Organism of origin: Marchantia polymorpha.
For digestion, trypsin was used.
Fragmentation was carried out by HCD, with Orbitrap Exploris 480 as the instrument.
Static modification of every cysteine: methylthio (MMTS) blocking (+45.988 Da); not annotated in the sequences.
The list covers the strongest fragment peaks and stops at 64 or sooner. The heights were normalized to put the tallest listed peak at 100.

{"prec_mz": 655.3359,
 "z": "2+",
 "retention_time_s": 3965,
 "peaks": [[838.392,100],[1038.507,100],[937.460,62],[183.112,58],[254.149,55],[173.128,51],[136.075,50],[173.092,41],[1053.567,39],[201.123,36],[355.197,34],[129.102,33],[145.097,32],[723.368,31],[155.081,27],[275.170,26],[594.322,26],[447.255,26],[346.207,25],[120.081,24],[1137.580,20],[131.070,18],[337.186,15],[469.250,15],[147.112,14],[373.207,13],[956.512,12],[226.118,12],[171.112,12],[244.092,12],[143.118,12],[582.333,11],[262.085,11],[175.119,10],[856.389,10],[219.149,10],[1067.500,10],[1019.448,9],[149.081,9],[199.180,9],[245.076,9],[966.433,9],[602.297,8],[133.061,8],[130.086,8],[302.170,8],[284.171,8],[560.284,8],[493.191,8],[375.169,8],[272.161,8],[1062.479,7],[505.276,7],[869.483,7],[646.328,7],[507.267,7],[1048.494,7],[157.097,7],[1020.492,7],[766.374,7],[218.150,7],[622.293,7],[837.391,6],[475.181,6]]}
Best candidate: ATVTVDEFTAGAK
Estimated probability: 0.99
Modifications: none | Elemental formula: C57H92N14O21 | Calculated monoisotopic mass: 1308.6561 Da | Error: +0.8 ppm | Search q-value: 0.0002 | Neutral mass: 1308.657 Da | Termini: one end was not made by the enzyme
Explained peaks: 120.081 -> immonium F, 129.102 -> y1-H2O, 130.086 -> y1-NH3, 145.097 -> a2, 147.112 -> y1, 155.081 -> b2-H2O, 173.092 -> b2, 201.123 -> y2-NH3, 218.150 -> y2, 245.076 -> DE internal, 254.149 -> b3-H2O, 272.161 -> b3, 275.170 -> y3, 302.170 -> TVT internal, 346.207 -> y4, 355.197 -> b4-H2O, 373.207 -> b4, 447.255 -> y5, 493.191 -> DEFT internal, 560.284 -> y11-H2O²⁺, 594.322 -> y6, 646.328 -> parent-H2O²⁺, 723.368 -> y7, 838.392 -> y8, 937.460 -> y9, 1020.492 -> y10-H2O, 1038.507 -> y10, 1137.580 -> y11